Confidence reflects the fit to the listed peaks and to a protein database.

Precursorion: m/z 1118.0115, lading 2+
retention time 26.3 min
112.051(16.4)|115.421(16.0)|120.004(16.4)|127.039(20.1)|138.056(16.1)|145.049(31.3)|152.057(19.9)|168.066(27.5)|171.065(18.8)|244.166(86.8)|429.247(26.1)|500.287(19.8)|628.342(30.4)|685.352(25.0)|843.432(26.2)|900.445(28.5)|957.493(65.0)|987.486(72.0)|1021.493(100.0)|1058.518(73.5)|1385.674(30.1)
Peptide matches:
1. ASSSSGGASSAAQQASGASGGAAGQPK (confidence 90%)
Modifications: none
Share of listed intensity explained: 55%
Bonds covered: 10 of 26
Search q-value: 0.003
From protein: Serine/threonine-protein kinase PAK mbt (mbt, Q9VXE5)
Location: 315-341
Measured neutral mass: 2234.008 Da
Residues whose order the peaks leave open: A1-A11, A12-Q14, A18-S19, G21-A22, G24-Q25, P26-K27
Fragment assignments: y2 (244.17) | y4 (429.25) | y5 (500.29) | y7 (628.34) | y8 (685.35) | y10 (843.43) | y11 (900.45) | y12 (987.49) | y13 (1058.52) | y16 (1385.67)

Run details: Sample from Drosophila melanogaster. Cleaved with trypsin. Mass spectrometer Q Exactive, fragmentation HCD.